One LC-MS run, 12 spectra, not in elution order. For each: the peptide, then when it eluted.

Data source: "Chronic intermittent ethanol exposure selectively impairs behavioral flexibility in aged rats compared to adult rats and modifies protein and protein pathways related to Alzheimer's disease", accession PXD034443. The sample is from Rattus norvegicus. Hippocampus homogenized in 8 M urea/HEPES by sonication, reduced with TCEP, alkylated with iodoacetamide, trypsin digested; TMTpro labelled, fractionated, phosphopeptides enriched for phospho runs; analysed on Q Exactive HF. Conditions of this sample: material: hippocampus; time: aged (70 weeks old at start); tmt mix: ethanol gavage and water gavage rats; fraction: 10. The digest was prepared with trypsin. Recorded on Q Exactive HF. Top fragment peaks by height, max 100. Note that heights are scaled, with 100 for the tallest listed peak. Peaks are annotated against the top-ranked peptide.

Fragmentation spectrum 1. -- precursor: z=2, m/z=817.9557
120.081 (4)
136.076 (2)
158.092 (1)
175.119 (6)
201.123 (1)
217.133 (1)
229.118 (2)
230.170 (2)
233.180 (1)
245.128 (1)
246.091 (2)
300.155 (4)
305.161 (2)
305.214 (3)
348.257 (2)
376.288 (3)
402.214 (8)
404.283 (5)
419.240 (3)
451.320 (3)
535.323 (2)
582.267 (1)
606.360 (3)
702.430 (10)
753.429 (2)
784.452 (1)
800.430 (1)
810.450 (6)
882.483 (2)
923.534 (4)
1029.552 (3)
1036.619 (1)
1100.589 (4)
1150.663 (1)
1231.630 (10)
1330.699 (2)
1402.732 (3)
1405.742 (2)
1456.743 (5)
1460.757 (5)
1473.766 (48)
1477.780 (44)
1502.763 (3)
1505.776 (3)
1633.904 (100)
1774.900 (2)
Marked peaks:
120.081	F immonium
136.076	Y immonium
158.092	y1-NH3
175.119	y1
305.161	y2-NH3
305.214	intact tag
376.288	a1
404.283	b1
535.323	b2
582.267	y4-NH3
606.360	b3
753.429	b4
810.450	b5
882.483	y7
923.534	b6
1029.552	y8
1036.619	b7
1100.589	y9
1150.663	b8
1231.630	y10
Ranked matches: {"[+304.2071]-VMAFGILNYFR": "high"}
RT (min): 100.8

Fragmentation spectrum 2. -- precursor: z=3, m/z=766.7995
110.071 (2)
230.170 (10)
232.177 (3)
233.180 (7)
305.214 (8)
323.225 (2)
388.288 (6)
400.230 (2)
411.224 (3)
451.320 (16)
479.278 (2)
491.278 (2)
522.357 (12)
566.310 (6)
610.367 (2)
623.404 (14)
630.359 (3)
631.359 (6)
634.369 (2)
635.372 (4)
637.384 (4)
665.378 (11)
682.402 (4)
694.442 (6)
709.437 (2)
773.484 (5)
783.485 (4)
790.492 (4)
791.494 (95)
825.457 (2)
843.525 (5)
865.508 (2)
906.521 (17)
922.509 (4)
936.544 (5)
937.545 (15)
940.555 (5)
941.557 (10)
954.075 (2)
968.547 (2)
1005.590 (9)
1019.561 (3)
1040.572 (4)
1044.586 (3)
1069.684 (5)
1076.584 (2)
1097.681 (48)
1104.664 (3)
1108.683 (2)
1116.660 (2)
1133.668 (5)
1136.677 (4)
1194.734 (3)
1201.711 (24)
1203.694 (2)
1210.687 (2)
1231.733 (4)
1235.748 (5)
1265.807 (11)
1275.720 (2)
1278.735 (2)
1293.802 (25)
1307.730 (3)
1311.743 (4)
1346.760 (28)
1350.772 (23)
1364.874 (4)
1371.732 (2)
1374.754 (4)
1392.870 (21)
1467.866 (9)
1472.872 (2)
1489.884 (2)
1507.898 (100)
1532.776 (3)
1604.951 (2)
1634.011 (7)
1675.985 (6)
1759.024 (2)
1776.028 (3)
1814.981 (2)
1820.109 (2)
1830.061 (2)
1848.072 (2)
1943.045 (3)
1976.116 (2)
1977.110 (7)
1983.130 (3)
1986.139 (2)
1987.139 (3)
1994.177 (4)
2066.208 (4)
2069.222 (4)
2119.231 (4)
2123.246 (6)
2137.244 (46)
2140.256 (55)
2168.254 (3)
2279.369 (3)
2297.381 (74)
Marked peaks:
305.214	intact tag
411.224	PVVD internal
451.320	y1
479.278	b2
522.357	y2
566.310	b3
623.404	y3
637.384	a4
665.378	b4
694.442	y4
773.484	y5-H2O
791.494	y5
906.521	y6
954.075	y13++
1005.590	y7
1069.684	a5
1097.681	b5
1104.664	y8
1194.734	b6
1201.711	y9
1265.807	a7
1293.802	b7
1364.874	a8
1392.870	b8
1489.884	b9-H2O
1507.898	b9
1604.951	b10
1634.011	y10
1675.985	b11
1759.024	b12-H2O
1820.109	y12
1830.061	b13-H2O
1848.072	b13
Ranked matches: {"[+304.2071]-SSSVK[+304.2071]PVVDPATAK[+304.2071]": "high"}
RT (min): 49.2

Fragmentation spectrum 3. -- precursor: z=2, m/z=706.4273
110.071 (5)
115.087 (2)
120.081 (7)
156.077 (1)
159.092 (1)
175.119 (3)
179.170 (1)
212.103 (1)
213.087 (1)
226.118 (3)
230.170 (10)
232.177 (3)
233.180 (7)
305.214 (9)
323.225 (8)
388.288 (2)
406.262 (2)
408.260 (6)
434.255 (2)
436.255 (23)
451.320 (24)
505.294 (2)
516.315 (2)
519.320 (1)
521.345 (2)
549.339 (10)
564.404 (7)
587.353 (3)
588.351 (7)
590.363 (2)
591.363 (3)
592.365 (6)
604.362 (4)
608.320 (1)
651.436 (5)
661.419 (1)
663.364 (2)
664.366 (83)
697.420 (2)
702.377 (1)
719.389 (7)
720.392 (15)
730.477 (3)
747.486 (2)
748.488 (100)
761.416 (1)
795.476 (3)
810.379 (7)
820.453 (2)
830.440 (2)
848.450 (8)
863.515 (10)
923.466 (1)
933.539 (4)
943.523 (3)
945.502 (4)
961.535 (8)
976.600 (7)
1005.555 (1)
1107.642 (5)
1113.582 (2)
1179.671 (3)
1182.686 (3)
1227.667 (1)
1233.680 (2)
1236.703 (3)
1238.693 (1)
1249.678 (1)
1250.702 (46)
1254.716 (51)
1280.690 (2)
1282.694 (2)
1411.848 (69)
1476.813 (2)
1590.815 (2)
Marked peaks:
213.087	DP internal
305.214	intact tag
408.260	a1
436.255	b1
451.320	y1
521.345	a2
549.339	b2
564.404	y2
651.436	y3
664.366	b3
697.420	precursor-H2O++
730.477	y4-H2O
748.488	y4
761.416	b4
820.453	a5
830.440	b5-H2O
848.450	b5
863.515	y5
933.539	a6
943.523	b6-H2O
961.535	b6
976.600	y6
1411.848	precursor
Ranked matches: {"[+304.2071]-MLDPSIK[+304.2071]": "high"}
RT (min): 64.0

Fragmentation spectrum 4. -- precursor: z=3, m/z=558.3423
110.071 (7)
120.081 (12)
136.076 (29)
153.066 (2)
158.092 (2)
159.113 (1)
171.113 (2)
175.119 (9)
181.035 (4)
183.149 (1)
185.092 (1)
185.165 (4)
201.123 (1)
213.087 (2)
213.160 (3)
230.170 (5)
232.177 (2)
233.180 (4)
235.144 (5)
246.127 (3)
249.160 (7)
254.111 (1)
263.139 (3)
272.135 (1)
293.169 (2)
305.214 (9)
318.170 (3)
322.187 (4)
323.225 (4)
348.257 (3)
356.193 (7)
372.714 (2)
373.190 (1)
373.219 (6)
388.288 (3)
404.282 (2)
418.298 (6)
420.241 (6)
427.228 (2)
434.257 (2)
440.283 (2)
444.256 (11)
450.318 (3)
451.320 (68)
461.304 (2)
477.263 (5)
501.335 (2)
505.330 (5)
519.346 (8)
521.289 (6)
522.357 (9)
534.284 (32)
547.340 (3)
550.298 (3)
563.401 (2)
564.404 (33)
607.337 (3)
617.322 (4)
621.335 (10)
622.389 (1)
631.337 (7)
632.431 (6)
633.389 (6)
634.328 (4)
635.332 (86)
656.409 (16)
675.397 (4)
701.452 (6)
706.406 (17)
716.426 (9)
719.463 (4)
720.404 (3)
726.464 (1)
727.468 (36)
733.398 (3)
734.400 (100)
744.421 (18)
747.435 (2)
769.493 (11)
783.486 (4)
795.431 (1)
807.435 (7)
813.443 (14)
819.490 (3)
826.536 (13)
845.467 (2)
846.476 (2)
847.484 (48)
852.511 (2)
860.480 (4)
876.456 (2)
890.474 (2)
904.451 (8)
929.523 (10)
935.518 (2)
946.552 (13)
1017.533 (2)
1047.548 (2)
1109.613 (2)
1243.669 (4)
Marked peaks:
136.076	Y immonium
185.165	VL-CO internal
213.160	VL internal
235.144	VY-CO internal
263.139	VY internal
305.214	intact tag
420.241	b1
451.320	y1
521.289	b2
564.404	y2
607.337	a3
617.322	b3-H2O
635.332	b3
706.406	a4
727.468	y3
734.400	b4
819.490	a5
826.536	y4
847.484	b5
929.523	b6-NH3
946.552	b6
1109.613	b7
Ranked matches: {"[+304.2071]-DTNVLVYIK[+304.2071]": "high"}
RT (min): 78.9

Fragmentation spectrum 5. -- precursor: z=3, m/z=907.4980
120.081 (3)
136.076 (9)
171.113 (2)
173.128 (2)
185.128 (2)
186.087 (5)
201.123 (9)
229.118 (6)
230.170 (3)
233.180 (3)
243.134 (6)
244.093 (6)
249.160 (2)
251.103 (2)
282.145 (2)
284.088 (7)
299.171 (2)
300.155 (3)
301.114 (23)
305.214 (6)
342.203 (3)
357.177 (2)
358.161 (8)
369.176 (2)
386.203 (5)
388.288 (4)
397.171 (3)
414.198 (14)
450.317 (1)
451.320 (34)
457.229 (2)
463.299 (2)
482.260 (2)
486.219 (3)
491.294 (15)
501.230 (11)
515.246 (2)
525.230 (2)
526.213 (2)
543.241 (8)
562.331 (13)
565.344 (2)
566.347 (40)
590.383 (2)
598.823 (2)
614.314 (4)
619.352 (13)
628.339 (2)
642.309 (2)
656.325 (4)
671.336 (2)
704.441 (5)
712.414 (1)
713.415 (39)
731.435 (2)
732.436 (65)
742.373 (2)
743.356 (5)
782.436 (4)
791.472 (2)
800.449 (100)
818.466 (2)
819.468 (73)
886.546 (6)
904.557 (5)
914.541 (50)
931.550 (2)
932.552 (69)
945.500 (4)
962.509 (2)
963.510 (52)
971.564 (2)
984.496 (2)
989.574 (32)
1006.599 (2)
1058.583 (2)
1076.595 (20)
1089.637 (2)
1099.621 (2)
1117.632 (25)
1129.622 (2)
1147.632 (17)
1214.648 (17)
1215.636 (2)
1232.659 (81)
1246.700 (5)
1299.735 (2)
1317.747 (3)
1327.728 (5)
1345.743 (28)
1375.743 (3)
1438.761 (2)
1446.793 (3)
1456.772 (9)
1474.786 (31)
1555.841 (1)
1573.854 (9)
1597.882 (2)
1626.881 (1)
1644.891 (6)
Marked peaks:
120.081	F immonium
136.076	Y immonium
171.113	GL internal
173.128	LS-CO internal
185.128	AL internal
186.087	GQ internal
201.123	LS internal
229.118	DI internal
243.134	IE internal
244.093	QD internal
251.103	YS internal
282.145	EVA-H2O internal
299.171	IGQ internal
300.155	EVA internal
301.114	GQD internal
305.214	intact tag
342.203	IEV internal
357.177	QDI internal
358.161	DIE internal
386.203	SIGQ internal
414.198	IGQD internal
451.320	y1
457.229	DIEV internal
463.299	a1
482.260	y5++
486.219	QDIE internal
491.294	b1
562.331	b2
566.347	y2
619.352	b3
704.441	a4
713.415	y3
732.436	b4
782.436	y4-H2O
791.472	a5
800.449	y4
819.468	b5
904.557	a6
914.541	b6-H2O
932.552	b6
945.500	y5-H2O
963.510	y5
971.564	b7-H2O
989.574	b7
1058.583	y6-H2O
1076.595	y6
1089.637	a8
1099.621	b8-H2O
1117.632	b8
1129.622	y7-H2O
1147.632	y7
1214.648	b9-H2O
1215.636	b9-NH3
1232.659	b9
1246.700	y8
1317.747	a10
1327.728	b10-H2O
1345.743	b10
1375.743	y9
1446.793	a11
1456.772	b11-H2O
1474.786	b11
1555.841	b12-H2O
1573.854	b12
1626.881	b13-H2O
1644.891	b13
Ranked matches: {"[+304.2071]-WAGLSIGQDIEVALYSFDK[+304.2071]": "high"}
RT (min): 106.1

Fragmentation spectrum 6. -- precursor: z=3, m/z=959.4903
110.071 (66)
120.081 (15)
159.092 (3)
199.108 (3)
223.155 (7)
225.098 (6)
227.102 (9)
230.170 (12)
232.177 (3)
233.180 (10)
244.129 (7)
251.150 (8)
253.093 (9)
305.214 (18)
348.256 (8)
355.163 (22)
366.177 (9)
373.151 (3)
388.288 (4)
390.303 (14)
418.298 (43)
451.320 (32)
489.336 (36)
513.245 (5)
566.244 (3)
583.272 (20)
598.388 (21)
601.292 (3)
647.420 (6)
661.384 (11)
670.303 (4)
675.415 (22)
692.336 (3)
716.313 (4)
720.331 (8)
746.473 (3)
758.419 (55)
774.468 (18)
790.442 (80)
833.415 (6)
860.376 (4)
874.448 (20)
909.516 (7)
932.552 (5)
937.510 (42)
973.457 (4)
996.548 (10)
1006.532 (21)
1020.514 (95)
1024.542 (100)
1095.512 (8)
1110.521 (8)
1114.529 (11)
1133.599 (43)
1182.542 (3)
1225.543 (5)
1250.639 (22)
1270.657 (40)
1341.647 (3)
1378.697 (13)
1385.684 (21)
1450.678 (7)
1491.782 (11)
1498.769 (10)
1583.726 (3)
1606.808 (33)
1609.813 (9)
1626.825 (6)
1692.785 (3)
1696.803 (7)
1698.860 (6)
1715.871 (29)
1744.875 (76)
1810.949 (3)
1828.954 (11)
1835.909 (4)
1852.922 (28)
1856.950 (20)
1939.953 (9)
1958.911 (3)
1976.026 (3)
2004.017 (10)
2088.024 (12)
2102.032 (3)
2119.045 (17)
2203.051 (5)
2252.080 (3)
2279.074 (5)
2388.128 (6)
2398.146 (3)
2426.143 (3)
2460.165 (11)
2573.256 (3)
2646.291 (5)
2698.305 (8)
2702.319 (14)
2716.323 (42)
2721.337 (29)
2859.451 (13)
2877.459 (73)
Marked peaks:
110.071	H immonium
120.081	F immonium
159.092	W immonium
199.108	PE-CO internal
223.155	HL-CO internal
225.098	DH-CO internal
227.102	PE internal
251.150	HL internal
253.093	DH internal
305.214	intact tag
355.163	PEQ internal
366.177	LDH internal
373.151	AWD internal
390.303	a1
418.298	b1
451.320	y1
489.336	b2
513.245	DHLF internal
583.272	PEQLD internal
598.388	y2
647.420	a3
675.415	b3
720.331	PEQLDH internal
758.419	y3
790.442	b4
909.516	a5
937.510	b5
996.548	a6
1006.532	b6-H2O
1020.514	y5
1024.542	b6
1133.599	y6
1250.639	b8
1270.657	y7
1378.697	b9
1385.684	y8
1491.782	b10
1498.769	y9
1606.808	b11
1609.813	y10-NH3
1626.825	y10
1828.954	a13
1835.909	y12-NH3
1852.922	y12
1856.950	b13
1939.953	y13
1976.026	a14
2004.017	b14
2102.032	b15-NH3
2119.045	b15
2279.074	b16
2388.128	y16
2398.146	a17
2426.143	b17
Ranked matches: {"[+304.2071]-LAWDFSPEQLDHLFDC[+57.0215]FK[+304.2071]": "high"}
RT (min): 103.0

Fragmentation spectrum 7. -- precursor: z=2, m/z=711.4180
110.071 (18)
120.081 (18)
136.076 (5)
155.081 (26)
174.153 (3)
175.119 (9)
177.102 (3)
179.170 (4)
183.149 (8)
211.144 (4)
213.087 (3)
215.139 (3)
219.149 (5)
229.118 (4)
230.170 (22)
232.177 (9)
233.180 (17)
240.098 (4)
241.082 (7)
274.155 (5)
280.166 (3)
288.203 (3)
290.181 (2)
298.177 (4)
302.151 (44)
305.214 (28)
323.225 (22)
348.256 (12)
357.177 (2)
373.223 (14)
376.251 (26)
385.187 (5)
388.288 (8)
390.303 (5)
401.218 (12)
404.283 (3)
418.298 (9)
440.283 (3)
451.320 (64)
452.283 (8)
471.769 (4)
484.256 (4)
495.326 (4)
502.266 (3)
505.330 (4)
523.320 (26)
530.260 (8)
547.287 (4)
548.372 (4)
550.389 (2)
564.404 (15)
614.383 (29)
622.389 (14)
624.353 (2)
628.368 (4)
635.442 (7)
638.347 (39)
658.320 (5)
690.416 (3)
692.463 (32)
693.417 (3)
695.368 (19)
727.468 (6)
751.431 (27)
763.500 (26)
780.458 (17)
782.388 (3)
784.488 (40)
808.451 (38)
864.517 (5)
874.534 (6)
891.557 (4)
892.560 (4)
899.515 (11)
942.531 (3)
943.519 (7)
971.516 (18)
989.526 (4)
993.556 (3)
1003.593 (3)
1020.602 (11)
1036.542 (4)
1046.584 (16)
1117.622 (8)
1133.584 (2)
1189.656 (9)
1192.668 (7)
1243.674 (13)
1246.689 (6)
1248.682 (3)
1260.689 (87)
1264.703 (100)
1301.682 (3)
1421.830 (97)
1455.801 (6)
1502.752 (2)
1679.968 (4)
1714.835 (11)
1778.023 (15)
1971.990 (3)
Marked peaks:
120.081	F immonium
136.076	Y immonium
305.214	intact tag
348.256	a1
376.251	b1
451.320	y1
495.326	a2
523.320	b2
614.383	y2
638.347	b3
695.368	b4
727.468	y3
780.458	a5
784.488	y4
808.451	b5
899.515	y5
943.519	a6
971.516	b6
1046.584	y6
1421.830	precursor
Ranked matches: {"[+304.2071]-AFDGLYK[+304.2071]": "high"}
RT (min): 64.8

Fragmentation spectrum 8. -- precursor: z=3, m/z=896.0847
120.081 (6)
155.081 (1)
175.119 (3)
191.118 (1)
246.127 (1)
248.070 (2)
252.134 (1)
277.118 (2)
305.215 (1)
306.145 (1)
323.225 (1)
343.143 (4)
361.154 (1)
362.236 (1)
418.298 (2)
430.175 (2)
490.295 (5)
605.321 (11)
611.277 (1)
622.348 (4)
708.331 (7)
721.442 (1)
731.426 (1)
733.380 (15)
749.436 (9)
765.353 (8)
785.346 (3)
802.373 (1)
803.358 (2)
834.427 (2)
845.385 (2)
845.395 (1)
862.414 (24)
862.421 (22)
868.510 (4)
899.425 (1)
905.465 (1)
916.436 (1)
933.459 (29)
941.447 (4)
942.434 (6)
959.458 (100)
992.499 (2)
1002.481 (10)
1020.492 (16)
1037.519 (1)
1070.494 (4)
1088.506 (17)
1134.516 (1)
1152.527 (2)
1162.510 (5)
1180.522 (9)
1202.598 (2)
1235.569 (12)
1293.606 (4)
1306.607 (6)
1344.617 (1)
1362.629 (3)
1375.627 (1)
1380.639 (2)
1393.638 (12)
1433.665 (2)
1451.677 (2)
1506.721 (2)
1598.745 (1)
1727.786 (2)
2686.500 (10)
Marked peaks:
120.081	F immonium
155.081	PG internal
175.119	y1
248.070	SC[+57.0215] internal
252.134	PPG internal
277.118	FE internal
305.215	intact tag
306.145	y5++
343.143	SC[+57.0215]I-H2O internal
361.154	SC[+57.0215]I internal
362.236	b1
490.295	b2
605.321	b3
611.277	y5
708.331	y6
733.380	b4
765.353	y7
834.427	a5
845.385	y8-NH3
845.395	b5-NH3
862.414	y8
862.421	b5
905.465	a6
916.436	b6-NH3
933.459	b6
941.447	y9-H2O
942.434	y9-NH3
959.458	y9
992.499	a7
1002.481	b7-H2O
1020.492	b7
1070.494	y10-H2O
1088.506	y10
1152.527	a8
1162.510	b8-H2O
1180.522	b8
1235.569	y11
1293.606	b9
1306.607	y12
1362.629	b10-H2O
1375.627	y13-H2O
1380.639	b10
1393.638	y13
1433.665	b11-H2O
1451.677	b11
1506.721	y14
1598.745	b12
1727.786	b13
Ranked matches: {"[+304.2071]-GQDQEASC[+57.0215]ISAFEPPGPGSYER": "high"}
RT (min): 66.3

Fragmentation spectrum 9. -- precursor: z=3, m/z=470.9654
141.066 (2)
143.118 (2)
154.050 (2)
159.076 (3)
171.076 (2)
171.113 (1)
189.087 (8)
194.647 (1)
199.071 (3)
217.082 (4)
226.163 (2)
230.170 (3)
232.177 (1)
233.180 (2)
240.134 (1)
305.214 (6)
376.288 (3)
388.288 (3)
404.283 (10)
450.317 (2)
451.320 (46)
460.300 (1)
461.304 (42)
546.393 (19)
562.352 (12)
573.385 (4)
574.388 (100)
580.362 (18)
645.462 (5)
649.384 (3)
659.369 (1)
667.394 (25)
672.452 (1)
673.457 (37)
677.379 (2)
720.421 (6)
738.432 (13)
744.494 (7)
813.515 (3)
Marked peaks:
141.066	AS-H2O internal
143.118	GL-CO internal
159.076	AS internal
171.113	GL internal
189.087	SE-CO internal
199.071	SE-H2O internal
217.082	SE internal
226.163	y1++
305.214	intact tag
376.288	a1
404.283	b1
451.320	y1
461.304	b2
546.393	a3
562.352	y2-H2O
574.388	b3
580.362	y2
645.462	a4
649.384	y3-H2O
667.394	y3
673.457	b4
720.421	y4-H2O
738.432	y4
744.494	b5
813.515	b6-H2O
Ranked matches: {"[+304.2071]-VGLVASEK[+304.2071]": "high"}
RT (min): 54.1

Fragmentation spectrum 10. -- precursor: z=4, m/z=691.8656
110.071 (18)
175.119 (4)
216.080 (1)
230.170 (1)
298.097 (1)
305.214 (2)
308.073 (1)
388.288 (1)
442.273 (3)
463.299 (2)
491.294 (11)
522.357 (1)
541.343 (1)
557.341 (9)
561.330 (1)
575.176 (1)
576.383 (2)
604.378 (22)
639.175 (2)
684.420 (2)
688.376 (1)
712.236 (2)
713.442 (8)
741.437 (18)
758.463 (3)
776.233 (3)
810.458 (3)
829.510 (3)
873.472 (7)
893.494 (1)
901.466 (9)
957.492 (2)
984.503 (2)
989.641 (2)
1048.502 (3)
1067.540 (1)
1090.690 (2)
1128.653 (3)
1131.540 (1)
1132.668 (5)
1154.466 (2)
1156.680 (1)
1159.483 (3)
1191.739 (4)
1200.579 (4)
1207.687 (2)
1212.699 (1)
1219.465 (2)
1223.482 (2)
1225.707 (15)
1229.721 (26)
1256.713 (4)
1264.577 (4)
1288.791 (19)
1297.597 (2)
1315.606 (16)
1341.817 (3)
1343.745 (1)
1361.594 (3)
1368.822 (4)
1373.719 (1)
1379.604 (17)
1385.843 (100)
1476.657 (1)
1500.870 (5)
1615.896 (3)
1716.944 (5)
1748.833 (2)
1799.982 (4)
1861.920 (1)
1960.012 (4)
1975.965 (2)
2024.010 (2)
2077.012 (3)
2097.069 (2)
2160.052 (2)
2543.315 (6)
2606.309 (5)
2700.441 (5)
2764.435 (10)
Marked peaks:
110.071	H immonium
175.119	y1
298.097	HC[+57.0215] internal
305.214	intact tag
308.073	C[+57.0215]M[+15.9949] internal
442.273	y4-H2O
463.299	a1
491.294	b1
557.341	y5
576.383	a2
604.378	b2
684.420	y10-H2O++
713.442	a3
741.437	b3
829.510	PPTTK[+304.2071] internal
873.472	a4
901.466	b4
984.503	b5-CH4SO
989.641	y6
1048.502	b5
1090.690	y7
1131.540	b6-H2O
1191.739	y8
1200.579	b7-CH4SO
1264.577	b7
1288.791	y9
1315.606	b8-CH4SO
1361.594	b8-H2O
1368.822	y10-NH3
1379.604	b8
1385.843	y10
1476.657	b9
1500.870	y11
1615.896	y12
1716.944	y13
1799.982	y14-CH4SO
1960.012	y15-CH4SO
2024.010	y15
2097.069	y16-CH4SO
2764.435	precursor
Ranked matches: {"[+304.2071]-WLHC[+57.0215]M[+15.9949]TDDPPTTK[+304.2071]PLTAR": "high"}
RT (min): 49.8

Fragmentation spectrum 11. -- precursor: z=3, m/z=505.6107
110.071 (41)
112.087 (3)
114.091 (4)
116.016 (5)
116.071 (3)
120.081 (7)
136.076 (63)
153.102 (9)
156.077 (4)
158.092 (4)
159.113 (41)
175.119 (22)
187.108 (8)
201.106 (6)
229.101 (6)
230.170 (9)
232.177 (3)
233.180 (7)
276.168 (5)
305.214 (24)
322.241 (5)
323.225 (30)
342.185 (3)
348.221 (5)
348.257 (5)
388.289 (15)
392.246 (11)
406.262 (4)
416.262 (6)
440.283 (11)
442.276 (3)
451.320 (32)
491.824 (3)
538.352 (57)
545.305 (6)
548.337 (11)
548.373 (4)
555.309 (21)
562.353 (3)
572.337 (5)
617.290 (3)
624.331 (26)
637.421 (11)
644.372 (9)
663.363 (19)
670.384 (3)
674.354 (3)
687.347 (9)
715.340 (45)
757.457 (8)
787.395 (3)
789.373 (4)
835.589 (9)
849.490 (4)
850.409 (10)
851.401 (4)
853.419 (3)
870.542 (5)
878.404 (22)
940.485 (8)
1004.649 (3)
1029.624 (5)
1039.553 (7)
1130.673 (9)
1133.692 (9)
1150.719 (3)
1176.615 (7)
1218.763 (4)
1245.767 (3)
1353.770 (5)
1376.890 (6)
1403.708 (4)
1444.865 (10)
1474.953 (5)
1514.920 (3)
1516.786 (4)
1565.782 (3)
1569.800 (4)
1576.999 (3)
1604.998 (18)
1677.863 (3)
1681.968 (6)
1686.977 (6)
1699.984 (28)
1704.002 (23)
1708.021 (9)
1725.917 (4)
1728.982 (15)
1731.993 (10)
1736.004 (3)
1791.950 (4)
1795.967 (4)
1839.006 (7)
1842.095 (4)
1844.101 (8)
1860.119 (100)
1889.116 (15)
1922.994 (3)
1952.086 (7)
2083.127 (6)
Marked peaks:
136.076	Y immonium
305.214	intact tag
392.246	b1
451.320	y1
538.352	y2
555.309	b2
637.421	y3
687.347	a3
715.340	b3
850.409	a4
878.404	b4
Ranked matches: {"[+304.2071]-SYC[+57.0215]YVSK[+304.2071]": "high"}
RT (min): 44.9

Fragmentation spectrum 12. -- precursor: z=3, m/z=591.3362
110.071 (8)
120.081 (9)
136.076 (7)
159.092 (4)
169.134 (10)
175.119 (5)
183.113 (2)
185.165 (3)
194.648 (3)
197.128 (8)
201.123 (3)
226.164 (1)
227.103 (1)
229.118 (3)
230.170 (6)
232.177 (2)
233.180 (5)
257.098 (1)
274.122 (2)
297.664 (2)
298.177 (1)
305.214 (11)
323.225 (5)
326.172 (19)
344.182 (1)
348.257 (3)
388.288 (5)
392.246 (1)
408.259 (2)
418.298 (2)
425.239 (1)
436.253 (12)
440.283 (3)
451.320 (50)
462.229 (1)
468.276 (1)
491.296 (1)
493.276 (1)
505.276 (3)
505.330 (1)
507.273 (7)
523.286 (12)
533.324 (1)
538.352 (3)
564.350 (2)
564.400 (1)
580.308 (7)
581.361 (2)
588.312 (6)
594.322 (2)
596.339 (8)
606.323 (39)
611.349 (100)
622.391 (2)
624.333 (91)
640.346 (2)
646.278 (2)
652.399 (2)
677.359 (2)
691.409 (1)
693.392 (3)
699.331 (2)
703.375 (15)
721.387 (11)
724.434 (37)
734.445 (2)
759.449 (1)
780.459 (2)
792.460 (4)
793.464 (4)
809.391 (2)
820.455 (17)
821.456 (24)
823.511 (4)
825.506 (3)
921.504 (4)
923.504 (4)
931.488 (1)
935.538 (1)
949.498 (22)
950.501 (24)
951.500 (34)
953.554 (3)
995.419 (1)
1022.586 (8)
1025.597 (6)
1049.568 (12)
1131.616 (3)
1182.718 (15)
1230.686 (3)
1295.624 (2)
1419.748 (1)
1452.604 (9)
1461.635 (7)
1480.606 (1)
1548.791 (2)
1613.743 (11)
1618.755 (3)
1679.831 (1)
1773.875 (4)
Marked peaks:
169.134	PV-CO internal
197.128	PV internal
201.123	VE-CO internal
226.164	y1++
229.118	VE internal
274.122	LC[+57.0215] internal
297.664	y2-NH3++
298.177	TPV internal
305.214	intact tag
326.172	PVE internal
408.259	a1
425.239	PVEV internal
436.253	b1
451.320	y1
505.276	b2-H2O
523.286	b2
594.322	y2-NH3
596.339	a3
606.323	b3-H2O
611.349	y2
624.333	b3
693.392	a4
703.375	b4-H2O
721.387	b4
724.434	y3
792.460	a5
820.455	b5
921.504	a6
931.488	b6-H2O
949.498	b6
950.501	b6 M+1
Ranked matches: {"[+304.2071]-MSTPVEVLC[+57.0215]K[+304.2071]": "high"}
RT (min): 70.8